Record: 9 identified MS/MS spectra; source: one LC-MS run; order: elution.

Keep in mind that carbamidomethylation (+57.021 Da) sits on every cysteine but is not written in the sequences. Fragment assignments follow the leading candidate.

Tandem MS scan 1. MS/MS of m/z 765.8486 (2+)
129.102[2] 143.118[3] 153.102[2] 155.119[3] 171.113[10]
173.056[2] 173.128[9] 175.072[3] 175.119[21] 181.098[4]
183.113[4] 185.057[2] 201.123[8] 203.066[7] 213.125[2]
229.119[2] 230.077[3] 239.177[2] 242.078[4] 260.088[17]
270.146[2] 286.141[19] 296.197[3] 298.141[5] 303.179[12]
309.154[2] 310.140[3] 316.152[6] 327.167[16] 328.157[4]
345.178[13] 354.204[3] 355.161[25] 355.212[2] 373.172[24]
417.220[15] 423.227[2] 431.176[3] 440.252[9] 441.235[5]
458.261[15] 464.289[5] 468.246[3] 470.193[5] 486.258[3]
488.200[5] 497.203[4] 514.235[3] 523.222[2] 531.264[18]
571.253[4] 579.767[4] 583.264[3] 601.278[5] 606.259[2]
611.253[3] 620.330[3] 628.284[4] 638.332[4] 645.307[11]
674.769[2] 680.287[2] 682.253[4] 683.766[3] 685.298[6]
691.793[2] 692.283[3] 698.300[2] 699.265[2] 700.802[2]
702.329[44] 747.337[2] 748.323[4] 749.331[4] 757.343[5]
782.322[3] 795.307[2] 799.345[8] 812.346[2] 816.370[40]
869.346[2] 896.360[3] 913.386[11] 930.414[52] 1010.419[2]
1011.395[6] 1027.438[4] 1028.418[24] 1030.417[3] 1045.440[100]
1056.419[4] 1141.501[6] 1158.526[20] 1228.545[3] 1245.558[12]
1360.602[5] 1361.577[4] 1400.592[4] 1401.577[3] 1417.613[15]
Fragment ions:
143.118 → a2
153.102 → b2-18
171.113 → b2
173.056 → internal GD
173.128 → internal SL-28
175.072 → internal DS-28
175.119 → y1
183.113 → internal SL-18
185.057 → internal DS-18
201.123 → internal SL
203.066 → internal DS
229.119 → internal LD
230.077 → internal DN
242.078 → internal GDS-18
260.088 → internal GDS
286.141 → b3
298.141 → internal DSL-18
303.179 → y2
316.152 → internal DSL
345.178 → a4
355.161 → b4-18
373.172 → b4
417.220 → y3
431.176 → internal DSLD
458.261 → a5
468.246 → b5-18
486.258 → b5
514.235 → y4-17
523.222 → y9(2+)
531.264 → y4
571.253 → y10-17(2+)
579.767 → y10(2+)
601.278 → b6
628.284 → y5-17
645.307 → y5
685.298 → y6-17
698.300 → b7-17
702.329 → y6
757.343 → precursor-17(2+)
799.345 → y7-17
812.346 → b8-17
816.370 → y7
913.386 → y8-17
930.414 → y8
1027.438 → y9-18
1028.418 → y9-17
1045.440 → y9
1141.501 → y10-17
1158.526 → y10
1245.558 → y11
1400.592 → y13-17
1417.613 → y13
Top hit: IGDSLDNNGNNNQR (0.99)
Explained intensity: 80% | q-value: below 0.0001 | Protein: Fucose binding lectin (B5AXH0)

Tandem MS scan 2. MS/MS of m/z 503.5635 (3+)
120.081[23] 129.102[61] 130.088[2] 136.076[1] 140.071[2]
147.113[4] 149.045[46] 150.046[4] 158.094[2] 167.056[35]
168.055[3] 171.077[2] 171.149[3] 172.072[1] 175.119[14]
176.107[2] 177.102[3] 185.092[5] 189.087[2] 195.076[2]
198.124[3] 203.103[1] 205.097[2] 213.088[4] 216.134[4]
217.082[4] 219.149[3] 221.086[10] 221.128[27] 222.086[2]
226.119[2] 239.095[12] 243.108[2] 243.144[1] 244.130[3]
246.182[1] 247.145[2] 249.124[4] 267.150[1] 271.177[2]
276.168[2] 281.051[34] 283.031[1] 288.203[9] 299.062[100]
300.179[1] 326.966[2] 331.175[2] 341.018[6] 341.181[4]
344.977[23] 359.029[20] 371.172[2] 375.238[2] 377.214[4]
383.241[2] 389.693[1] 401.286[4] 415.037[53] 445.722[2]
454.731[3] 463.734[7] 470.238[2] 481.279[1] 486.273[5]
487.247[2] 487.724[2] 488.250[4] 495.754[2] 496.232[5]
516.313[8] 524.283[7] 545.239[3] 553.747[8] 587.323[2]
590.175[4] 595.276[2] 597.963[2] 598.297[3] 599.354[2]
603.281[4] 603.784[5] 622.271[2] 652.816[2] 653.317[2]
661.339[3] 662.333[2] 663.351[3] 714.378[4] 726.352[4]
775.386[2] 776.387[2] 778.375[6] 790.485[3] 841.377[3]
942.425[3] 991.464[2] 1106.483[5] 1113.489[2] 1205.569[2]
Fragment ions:
120.081 → F immonium
129.102 → y1-18
130.088 → y1-17
147.113 → y1
221.128 → a2
246.182 → y2
249.124 → b2
383.241 → y3
595.276 → y5-17
622.271 → y11-17(2+)
726.352 → y6
841.377 → y7
942.425 → y8
1113.489 → y10
Top hit: TFFGNTDNNDHVK (0.90)
Explained intensity: 20% | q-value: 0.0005 | Protein: ferroxidase (f5, A0A8C4P120)

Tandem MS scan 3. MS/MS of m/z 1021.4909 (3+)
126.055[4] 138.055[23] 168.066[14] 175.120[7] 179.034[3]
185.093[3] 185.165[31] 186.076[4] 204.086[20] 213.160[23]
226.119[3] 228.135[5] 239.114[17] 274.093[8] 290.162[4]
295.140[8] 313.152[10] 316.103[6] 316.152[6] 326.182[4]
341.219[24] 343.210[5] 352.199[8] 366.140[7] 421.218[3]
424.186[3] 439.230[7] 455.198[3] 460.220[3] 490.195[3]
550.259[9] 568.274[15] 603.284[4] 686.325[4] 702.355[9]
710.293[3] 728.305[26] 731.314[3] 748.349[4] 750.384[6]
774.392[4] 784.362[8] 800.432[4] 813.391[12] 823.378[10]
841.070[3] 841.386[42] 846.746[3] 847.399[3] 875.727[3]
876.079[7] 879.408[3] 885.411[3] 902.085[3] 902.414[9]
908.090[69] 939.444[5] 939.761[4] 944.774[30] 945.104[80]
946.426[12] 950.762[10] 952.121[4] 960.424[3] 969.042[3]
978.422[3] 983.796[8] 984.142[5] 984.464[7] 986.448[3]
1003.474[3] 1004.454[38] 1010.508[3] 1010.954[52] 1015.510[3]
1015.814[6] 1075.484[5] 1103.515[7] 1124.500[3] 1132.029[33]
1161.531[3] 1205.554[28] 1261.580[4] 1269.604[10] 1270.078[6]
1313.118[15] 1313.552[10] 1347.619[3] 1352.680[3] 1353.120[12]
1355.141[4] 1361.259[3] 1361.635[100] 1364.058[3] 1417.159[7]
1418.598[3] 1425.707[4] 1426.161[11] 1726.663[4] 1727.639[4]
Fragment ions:
175.120 → y1
185.165 → a2
213.160 → b2
295.140 → internal QPS-18
313.152 → internal QPS
326.182 → y3-17
341.219 → b3
343.210 → y3
460.220 → internal PSQF
686.325 → y6-17
774.392 → y7
800.432 → b7
908.090 → y24(3+)
983.796 → y26(3+)
1010.954 → y17(2+)
1015.814 → precursor-17(3+)
1103.515 → y19(2+)
1132.029 → y20(2+)
1161.531 → y10
1205.554 → y21(2+)
1269.604 → y22(2+)
1313.118 → y23(2+)
1353.120 → y24-17(2+)
1361.635 → y24(2+)
1417.159 → y25-17(2+)
Top hit: LVQPSQFGGKPCNFQGREEEACTVPAR (0.90)
Explained intensity: 43% | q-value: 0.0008

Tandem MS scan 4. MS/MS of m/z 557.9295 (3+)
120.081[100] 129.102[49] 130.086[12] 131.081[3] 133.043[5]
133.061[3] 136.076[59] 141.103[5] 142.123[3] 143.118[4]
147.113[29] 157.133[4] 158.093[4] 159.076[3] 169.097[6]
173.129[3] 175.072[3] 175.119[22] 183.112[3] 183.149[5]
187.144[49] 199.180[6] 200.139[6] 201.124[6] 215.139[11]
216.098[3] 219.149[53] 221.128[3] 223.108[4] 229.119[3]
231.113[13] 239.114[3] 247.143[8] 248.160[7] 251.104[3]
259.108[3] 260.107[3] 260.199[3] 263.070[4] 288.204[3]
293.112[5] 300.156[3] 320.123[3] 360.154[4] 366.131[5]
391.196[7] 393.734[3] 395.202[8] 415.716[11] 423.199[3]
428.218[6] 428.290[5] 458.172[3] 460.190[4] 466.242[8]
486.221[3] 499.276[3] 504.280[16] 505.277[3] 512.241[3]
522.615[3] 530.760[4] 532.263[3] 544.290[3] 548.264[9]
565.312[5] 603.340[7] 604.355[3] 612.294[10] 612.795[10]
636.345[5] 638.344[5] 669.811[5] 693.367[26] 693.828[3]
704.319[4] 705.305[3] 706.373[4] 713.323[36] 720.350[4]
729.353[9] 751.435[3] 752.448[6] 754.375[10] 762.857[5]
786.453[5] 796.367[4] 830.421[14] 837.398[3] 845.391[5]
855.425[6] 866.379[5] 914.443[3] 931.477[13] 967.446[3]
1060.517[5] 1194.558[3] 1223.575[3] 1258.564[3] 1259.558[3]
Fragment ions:
120.081 → F immonium
136.076 → Y immonium
158.093 → y1-17
175.119 → y1
219.149 → a2
239.114 → internal TH
247.143 → b2
293.112 → internal YE
366.131 → internal SDY
391.196 → internal GFSV
415.716 → y8(2+)
466.242 → y9(2+)
530.760 → y10(2+)
565.312 → y5
612.294 → y11(2+)
612.795 → y11(2+)+i
636.345 → y6
669.811 → y12(2+)
693.367 → y7
704.319 → y13-18(2+)
713.323 → y13(2+)
762.857 → y14(2+)
830.421 → y8
914.443 → y9-17
931.477 → y9
1060.517 → y10
1223.575 → y11
Top hit: FVSDYETHGAGFSVR (0.99)
Explained intensity: 48% | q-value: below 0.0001

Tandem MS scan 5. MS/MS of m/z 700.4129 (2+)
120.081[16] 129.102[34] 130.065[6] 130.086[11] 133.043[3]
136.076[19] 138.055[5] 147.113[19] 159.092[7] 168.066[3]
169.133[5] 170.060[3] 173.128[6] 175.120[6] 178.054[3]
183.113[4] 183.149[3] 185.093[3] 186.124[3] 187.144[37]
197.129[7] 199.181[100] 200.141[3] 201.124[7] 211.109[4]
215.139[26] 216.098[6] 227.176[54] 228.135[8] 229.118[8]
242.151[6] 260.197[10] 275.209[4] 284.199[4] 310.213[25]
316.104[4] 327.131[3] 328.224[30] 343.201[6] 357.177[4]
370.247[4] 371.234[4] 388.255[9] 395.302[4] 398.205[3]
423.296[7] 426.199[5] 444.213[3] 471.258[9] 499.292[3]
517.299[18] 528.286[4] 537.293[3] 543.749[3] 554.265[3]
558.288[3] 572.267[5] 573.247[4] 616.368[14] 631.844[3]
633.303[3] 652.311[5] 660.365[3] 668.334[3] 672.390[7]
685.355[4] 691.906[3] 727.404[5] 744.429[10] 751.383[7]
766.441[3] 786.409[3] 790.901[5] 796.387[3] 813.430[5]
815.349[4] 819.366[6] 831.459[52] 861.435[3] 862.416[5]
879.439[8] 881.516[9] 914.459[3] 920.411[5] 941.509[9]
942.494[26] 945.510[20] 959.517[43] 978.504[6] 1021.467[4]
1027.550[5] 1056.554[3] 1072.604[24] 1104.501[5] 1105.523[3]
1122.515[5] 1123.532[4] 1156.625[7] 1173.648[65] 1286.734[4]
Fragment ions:
129.102 → y1-18
130.086 → y1-17
147.113 → y1
187.144 → internal IT-28
197.129 → internal IT-18
199.181 → a2
200.141 → internal QV-28
201.124 → internal VE-28
211.109 → internal VE-18
215.139 → internal IT
216.098 → internal QS
227.176 → b2
228.135 → internal QV
229.118 → internal VE
242.151 → internal LQ
260.197 → y2
310.213 → b3-18
328.224 → b3
357.177 → internal QVE
370.247 → y3-18
388.255 → y3
423.296 → b4-18
471.258 → y8-18(2+)
499.292 → y4-18
517.299 → y4
528.286 → y9-17(2+)
616.368 → y5
691.906 → precursor-17(2+)
727.404 → y6-17
744.429 → y6
766.441 → b7-18
831.459 → y7
941.509 → y8-18
942.494 → y8-17
959.517 → y8
1072.604 → y9
1156.625 → y10-17
1173.648 → y10
1286.734 → y11
Top hit: IITLQSQVEQLK (0.99)
Explained intensity: 70% | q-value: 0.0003 | Protein: B30.2/SPRY domain-containing protein (si:ch211-14a17.10, A0A8P4GA14)

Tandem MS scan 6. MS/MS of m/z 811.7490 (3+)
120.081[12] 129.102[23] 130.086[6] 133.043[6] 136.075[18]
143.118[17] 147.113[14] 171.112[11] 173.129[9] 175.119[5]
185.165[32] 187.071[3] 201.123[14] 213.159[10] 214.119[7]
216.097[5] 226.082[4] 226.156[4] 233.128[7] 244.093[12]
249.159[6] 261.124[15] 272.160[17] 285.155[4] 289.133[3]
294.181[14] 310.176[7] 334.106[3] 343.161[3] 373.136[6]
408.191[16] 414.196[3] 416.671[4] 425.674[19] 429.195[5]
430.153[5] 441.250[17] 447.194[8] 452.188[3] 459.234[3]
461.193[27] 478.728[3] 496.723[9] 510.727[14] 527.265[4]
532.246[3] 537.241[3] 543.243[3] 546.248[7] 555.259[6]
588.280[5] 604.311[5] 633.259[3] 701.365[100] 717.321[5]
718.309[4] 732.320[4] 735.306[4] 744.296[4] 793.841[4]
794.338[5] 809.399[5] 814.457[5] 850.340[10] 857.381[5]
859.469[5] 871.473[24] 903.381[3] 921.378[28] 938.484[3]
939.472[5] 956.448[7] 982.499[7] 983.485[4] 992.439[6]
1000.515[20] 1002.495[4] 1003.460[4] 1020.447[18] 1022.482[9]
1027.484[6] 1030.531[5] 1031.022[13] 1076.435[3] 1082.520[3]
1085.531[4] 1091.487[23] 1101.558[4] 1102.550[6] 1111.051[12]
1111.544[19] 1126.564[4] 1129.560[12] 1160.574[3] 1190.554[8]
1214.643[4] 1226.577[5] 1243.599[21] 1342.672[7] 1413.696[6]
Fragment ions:
129.102 → y1-18
130.086 → y1-17
133.043 → C(cam) immonium
136.075 → Y immonium
147.113 → y1
185.165 → a2
213.159 → b2
310.176 → y2
717.321 → b7
956.448 → b17(2+)
1082.520 → y18(2+)
1111.051 → y19(2+)
1111.544 → y19(2+)+i
1160.574 → y20(2+)
Top hit: IVGGTECPKGECPWQVLLVYK (0.90)
Explained intensity: 17% | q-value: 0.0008 | Protein: Coagulation factor VII (A0A8C4HAM2)
Probably mixed in: CKGLEM(ox)DAVAVNEEGIPYFFK (3+, m/z 811.72): b2 289.133, y2 294.181, y3 441.250, b4 459.234, b5 588.280, y4 604.311, y5 701.365, b7 850.340, y7 871.473, b8 921.378, y8 1000.515, b9 1020.447, b10 1091.487, y9 1129.560, b11 1190.554, y10 1243.599, y11 1342.672, y12 1413.696

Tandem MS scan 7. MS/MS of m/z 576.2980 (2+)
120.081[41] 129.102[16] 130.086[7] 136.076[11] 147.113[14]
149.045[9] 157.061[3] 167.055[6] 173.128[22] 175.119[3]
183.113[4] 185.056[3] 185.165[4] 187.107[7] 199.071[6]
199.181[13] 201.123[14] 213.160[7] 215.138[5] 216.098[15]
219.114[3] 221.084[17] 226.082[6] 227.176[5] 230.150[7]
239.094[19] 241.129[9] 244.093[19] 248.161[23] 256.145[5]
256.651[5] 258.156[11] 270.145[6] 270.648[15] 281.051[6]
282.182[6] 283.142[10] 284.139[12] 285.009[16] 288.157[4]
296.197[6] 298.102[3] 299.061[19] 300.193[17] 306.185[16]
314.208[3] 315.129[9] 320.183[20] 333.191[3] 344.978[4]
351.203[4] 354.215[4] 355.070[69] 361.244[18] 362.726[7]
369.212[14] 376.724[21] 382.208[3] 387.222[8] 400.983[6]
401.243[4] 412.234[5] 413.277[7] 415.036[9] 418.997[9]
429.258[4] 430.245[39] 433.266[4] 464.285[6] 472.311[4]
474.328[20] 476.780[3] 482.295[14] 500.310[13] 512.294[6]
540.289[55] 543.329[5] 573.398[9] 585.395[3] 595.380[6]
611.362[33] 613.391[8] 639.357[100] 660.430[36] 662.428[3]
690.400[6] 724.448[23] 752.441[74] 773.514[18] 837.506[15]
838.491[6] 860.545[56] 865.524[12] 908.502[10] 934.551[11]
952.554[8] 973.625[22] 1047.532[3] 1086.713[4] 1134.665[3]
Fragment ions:
120.081 → F immonium
129.102 → y1-18
130.086 → y1-17
147.113 → y1
216.098 → a2
226.082 → b2-18
244.093 → b2
298.102 → b3-17
315.129 → b3
333.191 → y2
412.234 → y3-18
430.245 → y3
543.329 → y4
690.400 → y5
908.502 → y7
Top hit: NEAFFLPWK (0.90)
Explained intensity: 15% | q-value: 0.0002 | Protein: Natterin-3-like (LOC127376478, A0A8P4G912)

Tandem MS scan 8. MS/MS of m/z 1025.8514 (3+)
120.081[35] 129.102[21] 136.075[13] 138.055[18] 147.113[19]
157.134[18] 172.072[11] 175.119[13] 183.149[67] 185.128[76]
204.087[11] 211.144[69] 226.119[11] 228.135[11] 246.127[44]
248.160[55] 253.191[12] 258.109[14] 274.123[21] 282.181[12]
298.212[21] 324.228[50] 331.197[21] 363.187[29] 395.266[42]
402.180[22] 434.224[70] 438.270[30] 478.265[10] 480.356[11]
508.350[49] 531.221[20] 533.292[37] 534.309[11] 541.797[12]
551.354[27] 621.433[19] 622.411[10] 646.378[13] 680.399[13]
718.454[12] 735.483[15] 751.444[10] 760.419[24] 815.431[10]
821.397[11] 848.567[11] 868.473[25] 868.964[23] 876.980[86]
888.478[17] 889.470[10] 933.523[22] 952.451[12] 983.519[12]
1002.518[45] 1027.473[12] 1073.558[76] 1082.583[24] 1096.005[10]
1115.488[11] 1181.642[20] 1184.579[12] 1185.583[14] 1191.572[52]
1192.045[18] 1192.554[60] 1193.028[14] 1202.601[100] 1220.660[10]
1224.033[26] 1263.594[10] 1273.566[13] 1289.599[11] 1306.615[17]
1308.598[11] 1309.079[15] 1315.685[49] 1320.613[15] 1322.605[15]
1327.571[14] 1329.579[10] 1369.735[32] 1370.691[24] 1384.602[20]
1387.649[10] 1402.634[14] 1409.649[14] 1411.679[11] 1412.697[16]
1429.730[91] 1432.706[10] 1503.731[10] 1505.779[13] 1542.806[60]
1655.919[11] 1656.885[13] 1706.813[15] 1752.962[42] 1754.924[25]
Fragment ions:
120.081 → F immonium
129.102 → y1-18
147.113 → y1
331.197 → y3
478.265 → y4
541.797 → b10(2+)
815.431 → b7
868.473 → b17-18(2+)
868.964 → b17-17(2+)
983.519 → b9
1082.583 → b10
1181.642 → b11
1191.572 → y10
1322.605 → y11
1369.735 → b13
1409.649 → y12
1412.697 → b26-18(2+)
1706.813 → y15
Top hit: SSEELRIPAVVSTPSISMPQLDMEFPSK (0.90)
Explained intensity: 15% | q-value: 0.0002 | Protein: Vitellogenin domain-containing protein (pum2, A0A8C4GTF6)

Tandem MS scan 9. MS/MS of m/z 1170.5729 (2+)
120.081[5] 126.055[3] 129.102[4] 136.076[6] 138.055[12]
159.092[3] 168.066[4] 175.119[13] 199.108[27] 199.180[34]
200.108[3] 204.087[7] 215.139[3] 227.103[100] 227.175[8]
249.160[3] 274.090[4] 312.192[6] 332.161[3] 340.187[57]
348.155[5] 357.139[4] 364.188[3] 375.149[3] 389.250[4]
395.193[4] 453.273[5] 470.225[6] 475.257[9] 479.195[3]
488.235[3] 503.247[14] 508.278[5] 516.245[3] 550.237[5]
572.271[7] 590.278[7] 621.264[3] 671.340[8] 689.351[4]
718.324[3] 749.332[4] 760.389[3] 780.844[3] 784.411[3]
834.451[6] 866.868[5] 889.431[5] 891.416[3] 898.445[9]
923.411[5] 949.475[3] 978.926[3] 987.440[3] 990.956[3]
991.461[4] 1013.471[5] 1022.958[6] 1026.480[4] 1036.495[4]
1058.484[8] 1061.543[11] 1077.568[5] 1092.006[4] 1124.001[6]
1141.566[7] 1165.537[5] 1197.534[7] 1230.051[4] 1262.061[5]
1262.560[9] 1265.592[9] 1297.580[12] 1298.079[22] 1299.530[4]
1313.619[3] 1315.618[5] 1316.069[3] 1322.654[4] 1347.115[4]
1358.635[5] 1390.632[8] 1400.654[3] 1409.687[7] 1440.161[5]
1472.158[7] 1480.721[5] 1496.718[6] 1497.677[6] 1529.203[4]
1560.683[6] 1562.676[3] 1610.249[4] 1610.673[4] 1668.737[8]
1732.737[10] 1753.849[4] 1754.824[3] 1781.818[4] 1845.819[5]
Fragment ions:
120.081 → F immonium
129.102 → y1-18
159.092 → W immonium
357.139 → b4-18
375.149 → b4
470.225 → b5-18
488.235 → b5
1061.543 → y9
1322.654 → y12
1358.635 → b14-18
1409.687 → y13
1480.721 → y14
1753.849 → y16
Top hit: DSATLVCLASGGFPSTWSLGWK (0.90)
Explained intensity: 9% | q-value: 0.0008
Probably mixed in: LIPEIYSVAEFMAAQLGDCSGDKDNTFM(ox)TLR (3+, m/z 1170.22): y1 175.119, b2 227.175, y3 389.250, b4 453.273, y7 898.445, y8 1013.471, y9 1141.566, y11 1313.619, y12 1400.654, y13 1560.683, y15 1732.737, y16 1845.819

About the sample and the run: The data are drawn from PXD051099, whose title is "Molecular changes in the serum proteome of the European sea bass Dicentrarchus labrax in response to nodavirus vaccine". The sample derives from Dicentrarchus labrax. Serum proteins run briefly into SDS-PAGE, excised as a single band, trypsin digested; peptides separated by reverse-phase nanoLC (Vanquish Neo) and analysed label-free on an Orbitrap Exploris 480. Conditions of this sample: material: blood serum. Proteolysis was carried out with trypsin. The mass spectrometer was Orbitrap Exploris 480.